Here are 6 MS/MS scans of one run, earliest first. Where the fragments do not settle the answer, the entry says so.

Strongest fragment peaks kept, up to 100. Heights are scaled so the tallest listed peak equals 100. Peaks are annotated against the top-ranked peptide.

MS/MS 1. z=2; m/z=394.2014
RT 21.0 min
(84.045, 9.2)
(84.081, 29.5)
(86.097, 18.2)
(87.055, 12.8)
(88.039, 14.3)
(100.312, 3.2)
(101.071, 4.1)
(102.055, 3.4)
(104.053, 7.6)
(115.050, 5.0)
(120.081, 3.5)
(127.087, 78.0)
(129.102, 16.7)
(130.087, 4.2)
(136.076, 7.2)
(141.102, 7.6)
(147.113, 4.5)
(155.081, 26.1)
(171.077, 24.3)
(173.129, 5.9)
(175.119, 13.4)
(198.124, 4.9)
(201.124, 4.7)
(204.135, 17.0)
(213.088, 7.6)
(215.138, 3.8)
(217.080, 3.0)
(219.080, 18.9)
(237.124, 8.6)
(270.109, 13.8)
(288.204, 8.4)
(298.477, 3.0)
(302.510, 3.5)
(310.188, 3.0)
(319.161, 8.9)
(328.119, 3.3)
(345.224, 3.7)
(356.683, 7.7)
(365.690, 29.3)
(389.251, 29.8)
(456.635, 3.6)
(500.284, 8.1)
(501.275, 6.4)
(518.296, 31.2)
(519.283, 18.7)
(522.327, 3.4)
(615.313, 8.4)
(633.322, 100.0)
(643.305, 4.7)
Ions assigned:
y1: 175.119
y2: 288.204
y3: 389.251
y4: 518.296
y5: 633.322
y6++: 365.690
b2: 155.081
b3: 270.109
y4-H2O: 500.284
y5-H2O: 615.313
y6-H2O++: 356.683
a2: 127.087
internal PD: 213.088
internal TL: 215.138
E-H2O immonium: 84.045
L/I immonium: 86.097
D immonium: 88.039
E immonium: 102.055
Peptide call: GPDETLR (confidence 90%)
Protein's organism: Homo sapiens | Residues the ladder does not order: none

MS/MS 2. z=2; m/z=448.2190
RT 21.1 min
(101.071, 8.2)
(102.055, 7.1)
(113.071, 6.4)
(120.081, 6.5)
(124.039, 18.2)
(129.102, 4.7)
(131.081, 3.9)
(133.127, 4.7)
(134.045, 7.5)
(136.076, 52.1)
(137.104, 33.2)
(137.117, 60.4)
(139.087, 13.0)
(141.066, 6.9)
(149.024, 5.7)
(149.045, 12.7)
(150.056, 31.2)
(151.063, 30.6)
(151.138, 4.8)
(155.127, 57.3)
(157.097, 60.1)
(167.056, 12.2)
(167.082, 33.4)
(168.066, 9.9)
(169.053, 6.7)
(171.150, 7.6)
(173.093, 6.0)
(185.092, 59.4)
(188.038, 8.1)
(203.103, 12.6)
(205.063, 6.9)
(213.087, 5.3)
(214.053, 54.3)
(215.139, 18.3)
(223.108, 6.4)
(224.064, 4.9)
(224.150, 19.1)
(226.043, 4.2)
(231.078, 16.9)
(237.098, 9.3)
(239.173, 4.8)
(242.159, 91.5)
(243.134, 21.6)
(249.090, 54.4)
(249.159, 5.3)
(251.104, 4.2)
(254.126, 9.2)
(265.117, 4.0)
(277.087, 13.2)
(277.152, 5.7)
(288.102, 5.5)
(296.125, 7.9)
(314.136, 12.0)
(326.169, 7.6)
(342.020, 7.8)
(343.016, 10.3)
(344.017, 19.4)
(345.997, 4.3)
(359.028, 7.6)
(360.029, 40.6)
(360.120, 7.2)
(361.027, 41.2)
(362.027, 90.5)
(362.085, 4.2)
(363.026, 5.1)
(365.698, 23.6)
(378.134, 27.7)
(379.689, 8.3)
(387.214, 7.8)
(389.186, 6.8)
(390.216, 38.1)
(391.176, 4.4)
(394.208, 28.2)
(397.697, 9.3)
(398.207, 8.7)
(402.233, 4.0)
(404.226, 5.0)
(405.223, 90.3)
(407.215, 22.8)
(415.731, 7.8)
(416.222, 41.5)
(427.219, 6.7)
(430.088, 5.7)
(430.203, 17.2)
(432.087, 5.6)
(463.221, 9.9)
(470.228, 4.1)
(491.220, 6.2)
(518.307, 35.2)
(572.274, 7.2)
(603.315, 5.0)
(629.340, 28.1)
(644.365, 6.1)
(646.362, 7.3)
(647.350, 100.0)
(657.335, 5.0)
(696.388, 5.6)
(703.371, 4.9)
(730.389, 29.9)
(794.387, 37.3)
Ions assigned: none
Peptide call: none found

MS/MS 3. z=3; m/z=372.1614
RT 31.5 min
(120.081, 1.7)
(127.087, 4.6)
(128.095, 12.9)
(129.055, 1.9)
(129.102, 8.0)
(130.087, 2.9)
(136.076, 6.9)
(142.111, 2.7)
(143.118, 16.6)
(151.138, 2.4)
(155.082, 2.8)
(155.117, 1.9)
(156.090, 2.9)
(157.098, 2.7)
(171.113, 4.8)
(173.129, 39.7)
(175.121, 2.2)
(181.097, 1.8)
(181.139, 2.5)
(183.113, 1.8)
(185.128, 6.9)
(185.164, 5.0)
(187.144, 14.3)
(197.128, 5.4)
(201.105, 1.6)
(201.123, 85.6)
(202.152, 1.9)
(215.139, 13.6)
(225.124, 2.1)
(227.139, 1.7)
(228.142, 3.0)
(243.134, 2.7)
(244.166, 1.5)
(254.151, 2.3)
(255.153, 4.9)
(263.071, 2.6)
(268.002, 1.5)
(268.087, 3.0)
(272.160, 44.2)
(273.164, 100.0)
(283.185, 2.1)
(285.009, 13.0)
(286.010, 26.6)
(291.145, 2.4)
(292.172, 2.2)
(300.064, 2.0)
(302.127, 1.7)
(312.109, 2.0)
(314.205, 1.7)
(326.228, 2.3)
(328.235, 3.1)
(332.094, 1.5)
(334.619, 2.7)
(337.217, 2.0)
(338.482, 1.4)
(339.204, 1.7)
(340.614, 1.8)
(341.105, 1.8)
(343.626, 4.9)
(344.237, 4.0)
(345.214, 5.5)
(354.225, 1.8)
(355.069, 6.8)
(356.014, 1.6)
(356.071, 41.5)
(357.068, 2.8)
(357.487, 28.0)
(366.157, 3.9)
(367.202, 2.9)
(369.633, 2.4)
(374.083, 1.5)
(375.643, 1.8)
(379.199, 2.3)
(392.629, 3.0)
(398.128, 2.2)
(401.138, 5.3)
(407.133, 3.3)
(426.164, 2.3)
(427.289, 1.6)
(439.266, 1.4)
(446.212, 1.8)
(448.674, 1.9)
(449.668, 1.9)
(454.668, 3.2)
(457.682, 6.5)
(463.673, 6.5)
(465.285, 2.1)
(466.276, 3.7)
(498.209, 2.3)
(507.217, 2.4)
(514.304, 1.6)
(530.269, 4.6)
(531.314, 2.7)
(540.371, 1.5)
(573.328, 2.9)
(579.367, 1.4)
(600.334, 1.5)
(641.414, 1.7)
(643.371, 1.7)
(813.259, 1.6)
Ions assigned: none
Peptide call: unassigned

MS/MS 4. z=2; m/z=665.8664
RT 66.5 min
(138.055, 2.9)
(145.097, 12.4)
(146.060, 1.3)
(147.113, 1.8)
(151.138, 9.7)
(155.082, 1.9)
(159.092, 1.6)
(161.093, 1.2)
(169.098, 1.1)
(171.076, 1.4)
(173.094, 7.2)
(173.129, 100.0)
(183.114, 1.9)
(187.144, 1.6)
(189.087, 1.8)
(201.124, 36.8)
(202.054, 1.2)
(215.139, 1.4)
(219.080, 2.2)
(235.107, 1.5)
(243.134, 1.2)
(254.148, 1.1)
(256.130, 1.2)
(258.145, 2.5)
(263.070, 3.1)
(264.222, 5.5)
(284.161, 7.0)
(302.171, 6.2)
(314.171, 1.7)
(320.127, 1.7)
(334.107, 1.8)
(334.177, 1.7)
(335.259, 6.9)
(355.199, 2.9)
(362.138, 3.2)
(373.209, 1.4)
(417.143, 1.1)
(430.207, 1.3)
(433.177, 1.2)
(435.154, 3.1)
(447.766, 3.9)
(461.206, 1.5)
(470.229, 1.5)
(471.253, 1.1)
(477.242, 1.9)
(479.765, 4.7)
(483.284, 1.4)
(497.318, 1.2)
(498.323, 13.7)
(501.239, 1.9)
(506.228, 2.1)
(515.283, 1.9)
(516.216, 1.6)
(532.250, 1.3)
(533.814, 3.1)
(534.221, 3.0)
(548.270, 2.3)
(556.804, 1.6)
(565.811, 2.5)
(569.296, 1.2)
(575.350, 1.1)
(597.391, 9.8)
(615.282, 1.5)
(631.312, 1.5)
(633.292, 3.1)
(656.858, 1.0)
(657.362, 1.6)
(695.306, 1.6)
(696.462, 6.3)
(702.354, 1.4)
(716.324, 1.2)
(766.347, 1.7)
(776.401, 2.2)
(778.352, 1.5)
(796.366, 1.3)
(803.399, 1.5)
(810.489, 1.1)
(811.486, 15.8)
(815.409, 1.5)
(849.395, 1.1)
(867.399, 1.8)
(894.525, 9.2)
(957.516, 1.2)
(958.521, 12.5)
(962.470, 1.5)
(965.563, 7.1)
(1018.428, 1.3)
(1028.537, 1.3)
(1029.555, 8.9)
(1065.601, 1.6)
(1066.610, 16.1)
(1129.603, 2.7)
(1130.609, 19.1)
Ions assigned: none
Peptide call: no confident match

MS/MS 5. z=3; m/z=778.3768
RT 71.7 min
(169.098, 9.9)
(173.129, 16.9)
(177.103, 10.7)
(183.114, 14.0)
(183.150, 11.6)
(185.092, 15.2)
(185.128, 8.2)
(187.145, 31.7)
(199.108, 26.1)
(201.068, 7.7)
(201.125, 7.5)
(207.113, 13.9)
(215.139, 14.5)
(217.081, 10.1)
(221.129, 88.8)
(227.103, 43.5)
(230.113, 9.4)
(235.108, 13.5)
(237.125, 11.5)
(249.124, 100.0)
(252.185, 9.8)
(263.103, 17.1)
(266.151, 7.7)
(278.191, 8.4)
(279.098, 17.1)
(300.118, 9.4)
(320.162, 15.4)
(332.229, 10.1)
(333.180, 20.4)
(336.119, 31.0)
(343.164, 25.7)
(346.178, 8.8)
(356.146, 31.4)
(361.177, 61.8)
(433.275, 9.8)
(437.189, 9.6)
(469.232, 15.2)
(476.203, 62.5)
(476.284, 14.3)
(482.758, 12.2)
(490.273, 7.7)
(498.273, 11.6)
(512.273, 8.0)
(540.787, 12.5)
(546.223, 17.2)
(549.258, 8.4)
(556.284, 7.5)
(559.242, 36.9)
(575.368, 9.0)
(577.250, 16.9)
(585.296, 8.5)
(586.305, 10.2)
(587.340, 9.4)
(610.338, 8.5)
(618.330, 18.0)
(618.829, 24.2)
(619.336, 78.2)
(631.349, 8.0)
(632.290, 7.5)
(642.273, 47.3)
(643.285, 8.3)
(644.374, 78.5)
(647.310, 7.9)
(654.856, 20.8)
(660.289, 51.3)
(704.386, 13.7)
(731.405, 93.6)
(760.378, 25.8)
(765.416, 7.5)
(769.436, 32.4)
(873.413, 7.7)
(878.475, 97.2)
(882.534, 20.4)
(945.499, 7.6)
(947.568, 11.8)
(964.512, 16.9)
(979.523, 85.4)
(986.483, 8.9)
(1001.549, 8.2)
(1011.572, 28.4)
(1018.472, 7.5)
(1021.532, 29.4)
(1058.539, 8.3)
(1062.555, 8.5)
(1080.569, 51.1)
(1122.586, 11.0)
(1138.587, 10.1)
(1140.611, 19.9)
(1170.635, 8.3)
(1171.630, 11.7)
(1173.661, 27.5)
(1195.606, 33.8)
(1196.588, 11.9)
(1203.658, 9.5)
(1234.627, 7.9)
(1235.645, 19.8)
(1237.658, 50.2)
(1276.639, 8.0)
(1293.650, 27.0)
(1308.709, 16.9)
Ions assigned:
y3: 476.284
y5: 704.386
y7: 964.512
y7++: 482.758
y8: 1021.532
y9: 1122.586
y11: 1293.650
b5: 546.223
y11-NH3: 1276.639
a2: 183.114
a3: 346.178
Peptide call: [-17.0265]-QVYDGFSFIGNTGPYEVSKK[+114.0429] (confidence 55%) or [-17.0265]-QVYDGFSFIGNTGPYEVSK[+114.0429]K (confidence 15%) or none of these (confidence 30%)
The doubt is over which residue is modified.

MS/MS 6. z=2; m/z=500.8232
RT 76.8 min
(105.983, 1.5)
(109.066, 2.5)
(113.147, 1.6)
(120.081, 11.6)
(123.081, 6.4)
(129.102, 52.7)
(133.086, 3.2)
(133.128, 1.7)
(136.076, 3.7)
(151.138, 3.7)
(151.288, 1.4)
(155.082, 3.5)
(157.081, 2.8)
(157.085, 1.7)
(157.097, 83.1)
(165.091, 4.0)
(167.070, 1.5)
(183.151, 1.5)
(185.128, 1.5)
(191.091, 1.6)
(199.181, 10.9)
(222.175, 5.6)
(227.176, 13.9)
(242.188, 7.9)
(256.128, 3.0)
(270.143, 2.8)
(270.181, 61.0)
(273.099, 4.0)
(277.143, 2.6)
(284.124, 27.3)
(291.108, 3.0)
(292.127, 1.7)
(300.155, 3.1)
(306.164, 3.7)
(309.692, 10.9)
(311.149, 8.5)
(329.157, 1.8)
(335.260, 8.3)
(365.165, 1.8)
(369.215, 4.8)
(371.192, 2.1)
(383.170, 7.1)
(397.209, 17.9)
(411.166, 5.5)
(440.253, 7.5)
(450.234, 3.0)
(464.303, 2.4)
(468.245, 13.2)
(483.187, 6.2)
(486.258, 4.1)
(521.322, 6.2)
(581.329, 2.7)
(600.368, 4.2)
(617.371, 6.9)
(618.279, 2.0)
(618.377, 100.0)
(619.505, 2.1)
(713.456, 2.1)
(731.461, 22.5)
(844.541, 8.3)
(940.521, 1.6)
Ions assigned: none
Peptide call: no reliable match

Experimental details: The sample was taken from Homo sapiens. The protein sample was treated with trypsin for digestion. Acquisition details: instrument Q Exactive Plus, fragmentation HCD.